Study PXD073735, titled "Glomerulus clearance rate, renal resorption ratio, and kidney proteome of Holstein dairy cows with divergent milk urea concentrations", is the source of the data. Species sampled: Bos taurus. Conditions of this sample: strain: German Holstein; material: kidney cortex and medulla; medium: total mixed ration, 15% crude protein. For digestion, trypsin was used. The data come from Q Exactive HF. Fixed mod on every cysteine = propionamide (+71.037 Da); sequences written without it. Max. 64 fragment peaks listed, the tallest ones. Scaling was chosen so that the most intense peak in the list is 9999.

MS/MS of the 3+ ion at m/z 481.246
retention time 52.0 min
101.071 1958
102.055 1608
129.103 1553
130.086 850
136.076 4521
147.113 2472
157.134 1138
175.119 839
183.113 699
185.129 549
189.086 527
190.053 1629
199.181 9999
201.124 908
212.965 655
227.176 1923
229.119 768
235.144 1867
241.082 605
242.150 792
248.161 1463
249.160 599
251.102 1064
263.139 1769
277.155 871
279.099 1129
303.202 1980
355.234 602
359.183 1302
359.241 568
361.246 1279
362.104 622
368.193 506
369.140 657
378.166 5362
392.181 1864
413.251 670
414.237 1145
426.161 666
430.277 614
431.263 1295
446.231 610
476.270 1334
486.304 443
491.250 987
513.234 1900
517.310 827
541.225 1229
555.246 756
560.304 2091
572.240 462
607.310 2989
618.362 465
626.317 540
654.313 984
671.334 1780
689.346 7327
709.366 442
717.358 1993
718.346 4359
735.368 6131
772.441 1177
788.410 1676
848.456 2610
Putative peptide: YVDYLVEEQGVK
Estimated probability: 0.99
Mods: none
Calculated mass: 1440.7137 Da
Bonds covered: 9 of 11
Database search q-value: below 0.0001
Organism: Bos taurus
Neutral mass: 1440.716 Da
Order taken from the database: Y1-V2, G10-V11
Peak identities: 147.113: y1; 303.202: y3; 431.263: y4; 560.304: y5; 689.346: y6; 788.410: y7; 263.139: b2; 378.166: b3; 541.225: b4; 654.313: b5; 129.103: y1-H2O; 130.086: y1-NH3; 413.251: y4-H2O; 414.237: y4-NH3; 671.334: y6-H2O; 735.368: b6-H2O; 235.144: a2; 513.234: a4; 626.317: a5; 201.124: int VE-CO; 229.119: int VE; 249.160: int YL-CO; 251.102: int DY-CO; 277.155: int YL; 279.099: int DY; 392.181: int DYL; 491.250: int VDYL; 101.071: Q immonium; 102.055: E immonium; 136.076: Y immonium